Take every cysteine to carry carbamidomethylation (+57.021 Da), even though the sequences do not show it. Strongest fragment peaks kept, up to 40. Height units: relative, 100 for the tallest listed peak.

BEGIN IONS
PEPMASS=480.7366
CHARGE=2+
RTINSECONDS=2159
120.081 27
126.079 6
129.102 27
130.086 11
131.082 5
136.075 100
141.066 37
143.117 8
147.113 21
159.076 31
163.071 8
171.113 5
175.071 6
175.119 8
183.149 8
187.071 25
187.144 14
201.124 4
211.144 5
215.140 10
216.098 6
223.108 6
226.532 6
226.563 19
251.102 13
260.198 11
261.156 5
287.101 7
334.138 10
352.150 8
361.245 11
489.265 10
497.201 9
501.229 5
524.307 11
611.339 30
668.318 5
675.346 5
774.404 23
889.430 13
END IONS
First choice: ADYSYTIK 0.99
Calculated mass: 959.4600 Da; Cleavages seen: 7 of 7; From protein: MFS transporter (CBS1_04665, A0ABX5QRJ6); Specificity: one end was not made by the enzyme
Ion assignments:
129.102  y1-H2O
130.086  y1-NH3
136.075  Y immonium
147.113  y1
159.076  a2
187.071  b2
187.144  int(TI-CO)
215.140  int(TI)
223.108  int(YS-CO)
251.102  int(YS)
260.198  y2
334.138  int(SYT-H2O)
352.150  int(SYT)
361.245  y3
524.307  y4
611.339  y5
774.404  y6
889.430  y7

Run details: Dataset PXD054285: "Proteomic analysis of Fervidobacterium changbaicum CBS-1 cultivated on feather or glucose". The origin of the sample is Fervidobacterium changbaicum. The sample: strain: CBS-1; genome: CP026721. The proteins had been digested by trypsin. The instrument was Orbitrap Exploris 480.